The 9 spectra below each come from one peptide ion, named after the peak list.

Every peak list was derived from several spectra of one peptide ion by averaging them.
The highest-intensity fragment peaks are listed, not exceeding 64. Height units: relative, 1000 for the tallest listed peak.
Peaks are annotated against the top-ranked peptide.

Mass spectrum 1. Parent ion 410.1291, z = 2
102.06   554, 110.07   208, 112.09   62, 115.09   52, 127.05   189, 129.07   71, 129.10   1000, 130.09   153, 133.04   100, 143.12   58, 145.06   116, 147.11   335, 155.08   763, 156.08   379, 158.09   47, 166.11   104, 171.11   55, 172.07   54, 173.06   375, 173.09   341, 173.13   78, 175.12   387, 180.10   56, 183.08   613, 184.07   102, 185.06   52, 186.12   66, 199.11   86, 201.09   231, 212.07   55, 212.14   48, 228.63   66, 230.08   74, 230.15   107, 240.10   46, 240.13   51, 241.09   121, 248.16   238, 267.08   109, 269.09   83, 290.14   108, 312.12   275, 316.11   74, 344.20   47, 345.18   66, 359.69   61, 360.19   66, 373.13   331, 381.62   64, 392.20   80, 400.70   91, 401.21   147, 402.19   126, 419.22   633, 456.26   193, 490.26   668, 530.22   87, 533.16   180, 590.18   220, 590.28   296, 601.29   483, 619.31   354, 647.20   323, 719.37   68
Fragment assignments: 156.08 y1 | 173.06 b2 | 373.13 y3 | 647.20 y6 | 590.18 y5 | 110.07 imm H | 533.16 y4 | 145.06 a2 | 267.08 y4++ | 133.04 imm C(cam) | 269.09 b4-H2O | 316.11 y2 | 230.08 b3 | 381.62 y7++ | 212.07 b3-H2O
Possible identities:
1. GN(deam)GGC(cam)GC(cam)H (99%)
Mods: deamidation on N2, carbamidomethylation on C5 and carbamidomethylation on C7
Chemical formula: C28H42N12O13S2

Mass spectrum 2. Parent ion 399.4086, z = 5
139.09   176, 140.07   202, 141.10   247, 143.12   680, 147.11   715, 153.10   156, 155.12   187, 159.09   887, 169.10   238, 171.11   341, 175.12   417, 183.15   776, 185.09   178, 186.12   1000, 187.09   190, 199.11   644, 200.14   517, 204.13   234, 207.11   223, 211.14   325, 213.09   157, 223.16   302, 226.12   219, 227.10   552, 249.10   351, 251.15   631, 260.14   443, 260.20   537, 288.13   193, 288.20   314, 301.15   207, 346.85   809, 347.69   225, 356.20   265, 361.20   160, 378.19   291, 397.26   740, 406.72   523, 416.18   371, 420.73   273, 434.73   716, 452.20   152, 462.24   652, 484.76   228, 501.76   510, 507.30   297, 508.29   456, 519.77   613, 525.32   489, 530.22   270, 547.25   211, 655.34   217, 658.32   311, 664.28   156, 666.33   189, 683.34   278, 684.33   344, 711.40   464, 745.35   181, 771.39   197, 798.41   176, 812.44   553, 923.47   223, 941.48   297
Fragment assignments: 186.12 b2 | 159.09 imm W | 346.85 y8+++ | 183.15 int. PL-CO | 397.26 y3 | 434.73 b8++ | 147.11 y1 | 462.24 y7-H2O++ | 199.11 int. PE-CO | 251.15 int. HL | 519.77 y8++ | 812.44 y6 | 227.10 int. PE | 260.20 y2 | 406.72 y6++ | 525.32 y4 | 711.40 y5 | 508.29 y4-NH3 | 260.14 int. TW-CO | 416.18 b4 | 211.14 int. PL | 658.32 b6 | 223.16 int. HL-CO | 941.48 y7 | 507.30 y4-H2O | 378.19 b7++ | 530.22 b5 | 356.20 y5++ | 169.10 b2-NH3 | 347.69 y5-NH3++ | 923.47 y7-H2O | 301.15 b3 | 288.13 int. TW | 185.09 int. SP | 452.20 int. WQH
Possible identities:
1. GKN(deam)DNKPLSPETWQHLK (85%)
2. GKNDN(deam)KPLSPETWQHLK (15%)
Mods: deamidation on N3
Chemical formula: C88H137N25O28

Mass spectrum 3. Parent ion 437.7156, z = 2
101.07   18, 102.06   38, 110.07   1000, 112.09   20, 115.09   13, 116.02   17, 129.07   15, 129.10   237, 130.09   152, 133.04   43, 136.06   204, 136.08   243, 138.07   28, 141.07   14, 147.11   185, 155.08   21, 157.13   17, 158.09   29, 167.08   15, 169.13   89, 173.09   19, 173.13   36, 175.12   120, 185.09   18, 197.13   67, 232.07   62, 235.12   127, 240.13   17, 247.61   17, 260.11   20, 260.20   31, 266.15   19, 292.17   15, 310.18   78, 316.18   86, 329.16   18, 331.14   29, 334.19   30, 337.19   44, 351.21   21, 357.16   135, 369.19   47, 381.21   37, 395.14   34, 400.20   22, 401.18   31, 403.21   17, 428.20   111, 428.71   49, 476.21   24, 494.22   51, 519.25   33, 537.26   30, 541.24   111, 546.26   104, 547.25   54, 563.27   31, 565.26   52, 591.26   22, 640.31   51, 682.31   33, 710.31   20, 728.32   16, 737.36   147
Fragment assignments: 110.07 imm H | 136.08 imm Y | 129.10 y1-H2O | 147.11 y1 | 130.09 y1-NH3 | 737.36 y6 | 357.16 int. PVC(cam) | 235.12 b2 | 541.24 y4 | 428.20 int. PVC(cam)A | 169.13 int. PV-CO | 316.18 b3-H2O | 310.18 y2 | 197.13 int. PV | 232.07 int. C(cam)A | 547.25 b5-H2O | 565.26 b5 | 640.31 y5 | 494.22 b4 | 428.71 parent-H2O++ | 369.19 y6++ | 133.04 imm C(cam) | 381.21 y3 | 395.14 int. C(cam)AY | 334.19 b3 | 537.26 a5 | 331.14 int. VC(cam)A | 476.21 b4-H2O | 591.26 int. PVC(cam)AY | 260.11 int. VC(cam) | 710.31 b6-H2O | 247.61 b4++ | 728.32 b6 | 292.17 y2-H2O
Possible identities:
1. HPVC(cam)AYK (99%)
Mods: carbamidomethylation on C4
Chemical formula: C39H59N11O10S

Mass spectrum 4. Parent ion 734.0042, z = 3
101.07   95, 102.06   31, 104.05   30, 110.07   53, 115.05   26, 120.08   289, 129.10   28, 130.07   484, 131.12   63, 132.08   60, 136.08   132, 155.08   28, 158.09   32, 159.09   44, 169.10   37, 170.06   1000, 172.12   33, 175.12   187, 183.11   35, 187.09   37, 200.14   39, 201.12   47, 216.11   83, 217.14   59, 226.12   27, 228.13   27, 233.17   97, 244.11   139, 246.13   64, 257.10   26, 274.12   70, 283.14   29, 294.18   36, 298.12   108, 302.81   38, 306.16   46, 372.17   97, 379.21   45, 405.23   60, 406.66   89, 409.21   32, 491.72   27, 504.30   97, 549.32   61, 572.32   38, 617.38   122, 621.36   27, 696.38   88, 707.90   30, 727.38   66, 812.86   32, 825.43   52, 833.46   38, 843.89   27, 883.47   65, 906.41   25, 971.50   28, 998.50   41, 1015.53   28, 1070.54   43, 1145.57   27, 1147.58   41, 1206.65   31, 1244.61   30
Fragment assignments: 120.08 imm F | 175.12 y1 | 696.38 y6 | 549.32 y5 | 825.43 y7 | 379.21 y3 | 159.09 imm W | 158.09 y1-NH3 | 102.06 imm E | 155.08 b2 | 226.12 b3
Possible identities:
1. GPAWAN(deam)SLFEDN(deam)AEFGLGFR (90%)
Mods: deamidation on N6 and deamidation on N12
Chemical formula: C101H138N24O32

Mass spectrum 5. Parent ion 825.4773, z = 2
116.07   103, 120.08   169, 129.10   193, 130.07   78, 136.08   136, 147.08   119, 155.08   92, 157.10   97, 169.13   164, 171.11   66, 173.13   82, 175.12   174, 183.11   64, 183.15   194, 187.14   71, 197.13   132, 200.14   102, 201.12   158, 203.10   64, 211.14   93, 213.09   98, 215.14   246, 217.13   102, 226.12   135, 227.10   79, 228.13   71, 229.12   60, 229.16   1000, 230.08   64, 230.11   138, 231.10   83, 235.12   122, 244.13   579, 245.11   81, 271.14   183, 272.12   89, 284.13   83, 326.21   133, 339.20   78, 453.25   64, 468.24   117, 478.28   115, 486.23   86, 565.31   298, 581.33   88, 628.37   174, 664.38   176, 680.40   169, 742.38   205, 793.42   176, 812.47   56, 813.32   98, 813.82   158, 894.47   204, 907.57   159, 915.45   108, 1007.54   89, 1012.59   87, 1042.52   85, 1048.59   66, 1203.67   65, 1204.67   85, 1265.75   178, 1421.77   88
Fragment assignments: 244.13 a3 | 129.10 a2 | 1265.75 y13 | 628.37 y6 | 907.57 y9-H2O | 157.10 b2 | 272.12 b3 | 1012.59 y10
Possible identities:
1. GVN(deam)LPGVSIALPALAEK (90%)
Mods: deamidation on N3
Chemical formula: C75H128N18O23

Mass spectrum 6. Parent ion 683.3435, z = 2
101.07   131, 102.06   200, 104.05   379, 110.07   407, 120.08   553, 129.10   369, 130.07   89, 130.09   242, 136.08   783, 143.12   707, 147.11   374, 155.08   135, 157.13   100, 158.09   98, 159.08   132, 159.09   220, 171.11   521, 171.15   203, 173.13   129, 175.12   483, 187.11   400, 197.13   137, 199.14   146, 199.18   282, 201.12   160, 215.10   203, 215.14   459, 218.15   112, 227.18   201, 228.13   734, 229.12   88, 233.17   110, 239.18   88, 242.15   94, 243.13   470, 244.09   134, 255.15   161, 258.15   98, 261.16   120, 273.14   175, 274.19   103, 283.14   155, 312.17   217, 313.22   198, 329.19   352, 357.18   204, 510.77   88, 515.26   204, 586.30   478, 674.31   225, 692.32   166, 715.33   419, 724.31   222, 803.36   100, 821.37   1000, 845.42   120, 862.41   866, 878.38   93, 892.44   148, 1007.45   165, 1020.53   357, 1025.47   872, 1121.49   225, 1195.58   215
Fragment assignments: 1025.47 y9 | 862.41 y8 | 136.08 imm Y | 228.13 b3 | 143.12 a2 | 120.08 imm F | 171.11 b2 | 175.12 y1 | 586.30 y6 | 715.33 y7 | 329.19 y3 | 312.17 y3-NH3 | 1195.58 y11 | 515.26 y5 | 102.06 imm E | 255.15 y2-NH3 | 155.08 int. GP | 244.09 int. GEG | 158.09 y1-NH3
Possible identities:
1. GLGLYFEAGEGPR (99%)
Mods: none
Chemical formula: C62H92N16O19

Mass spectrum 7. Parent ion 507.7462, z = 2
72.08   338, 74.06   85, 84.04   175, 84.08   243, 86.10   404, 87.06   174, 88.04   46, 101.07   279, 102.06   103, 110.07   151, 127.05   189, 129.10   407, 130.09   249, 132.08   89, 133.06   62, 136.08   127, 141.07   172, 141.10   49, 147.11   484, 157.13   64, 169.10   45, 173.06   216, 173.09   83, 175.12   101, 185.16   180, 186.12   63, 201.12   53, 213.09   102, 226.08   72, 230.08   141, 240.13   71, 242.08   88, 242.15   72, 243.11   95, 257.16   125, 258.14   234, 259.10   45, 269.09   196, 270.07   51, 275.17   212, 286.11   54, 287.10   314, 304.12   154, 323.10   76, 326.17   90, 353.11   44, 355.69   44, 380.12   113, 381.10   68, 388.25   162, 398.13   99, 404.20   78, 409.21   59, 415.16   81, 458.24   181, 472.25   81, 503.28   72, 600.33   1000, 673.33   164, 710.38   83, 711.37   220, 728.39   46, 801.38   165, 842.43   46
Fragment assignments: 600.33 y5 | 147.11 y1 | 129.10 y1-H2O | 86.10 imm L/I | 287.10 b3 | 101.07 imm Q | 130.09 y1-NH3 | 84.08 imm K-NH3 | 258.14 y2-NH3 | 711.37 y6-NH3 | 173.06 b2 | 275.17 y2 | 269.09 b3-H2O | 84.04 imm Q-NH3 | 87.06 imm N | 388.25 y3 | 230.08 int. N(deam)N | 257.16 y2-H2O | 213.09 int. PD | 398.13 b4-NH3 | 243.11 int. NQ | 326.17 int. PDI | 710.38 y6-H2O | 415.16 b4 | 503.28 y4 | 242.15 int. IQ | 270.07 b3-NH3 | 728.39 y6 | 88.04 imm D | 842.43 y7 | 259.10 a3 | 355.69 y6-H2O++
Possible identities:
1. GN(deam)NQPDIQK (99%)
Mods: deamidation on N2
Chemical formula: C41H67N13O17

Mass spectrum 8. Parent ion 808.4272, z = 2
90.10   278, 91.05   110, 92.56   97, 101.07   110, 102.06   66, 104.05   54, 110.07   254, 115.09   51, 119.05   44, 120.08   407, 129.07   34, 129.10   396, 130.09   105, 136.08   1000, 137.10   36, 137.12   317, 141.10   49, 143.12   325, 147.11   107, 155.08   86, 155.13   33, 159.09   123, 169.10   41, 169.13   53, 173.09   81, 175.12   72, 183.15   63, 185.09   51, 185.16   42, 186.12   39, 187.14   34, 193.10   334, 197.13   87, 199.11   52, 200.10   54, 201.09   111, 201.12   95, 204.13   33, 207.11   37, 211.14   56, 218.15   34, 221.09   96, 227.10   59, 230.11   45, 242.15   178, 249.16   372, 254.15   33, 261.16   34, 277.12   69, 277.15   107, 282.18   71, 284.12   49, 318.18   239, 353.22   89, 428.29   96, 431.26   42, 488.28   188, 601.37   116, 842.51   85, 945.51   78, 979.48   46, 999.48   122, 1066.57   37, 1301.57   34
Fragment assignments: 129.10 y1-H2O | 143.12 a2 | 318.18 y4 | 488.28 y6 | 242.15 b3 | 601.37 y7 | 101.07 imm Q | 147.11 y1 | 130.09 y1-NH3 | 842.51 y10 | 945.51 y11 | 102.06 imm E | 431.26 y5 | 186.12 y2-H2O | 261.16 y3 | 204.13 y2
Possible identities:
1. GIAETAQCGAILGIGGGK (99%)
Mods: none
Chemical formula: C68H118N20O23S

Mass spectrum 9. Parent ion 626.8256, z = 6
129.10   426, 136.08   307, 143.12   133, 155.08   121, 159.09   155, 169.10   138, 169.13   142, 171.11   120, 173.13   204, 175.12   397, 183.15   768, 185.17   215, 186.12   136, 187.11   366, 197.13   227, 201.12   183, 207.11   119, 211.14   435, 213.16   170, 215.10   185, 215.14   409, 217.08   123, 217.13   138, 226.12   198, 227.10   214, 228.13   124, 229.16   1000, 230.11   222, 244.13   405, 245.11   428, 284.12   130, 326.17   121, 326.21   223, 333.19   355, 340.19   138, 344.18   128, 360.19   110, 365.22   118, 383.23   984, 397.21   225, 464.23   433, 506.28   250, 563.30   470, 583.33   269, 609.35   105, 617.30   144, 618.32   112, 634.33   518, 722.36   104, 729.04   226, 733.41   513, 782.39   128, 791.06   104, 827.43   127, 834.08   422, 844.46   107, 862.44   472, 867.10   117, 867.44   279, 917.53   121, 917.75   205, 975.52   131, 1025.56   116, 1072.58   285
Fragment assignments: 634.33 y5 | 129.10 a2 | 834.08 b21+++ | 244.13 b3 | 175.12 y1 | 867.44 b22+++ 13C | 506.28 y4 | 729.04 b19+++ | 226.12 b3-H2O | 159.09 imm W | 617.30 y5-NH3 | 340.19 int. EPI | 867.10 b22+++ | 618.32 b11++ | 791.06 b20+++
Possible identities:
1. GVSKLEVNRDHLLDELDHNWEVLAEPIQTVMR (90%)
Mods: none
Chemical formula: C164H263N47O52S

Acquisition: Organism: Escherichia coli. Note that fragmentation was by HCD.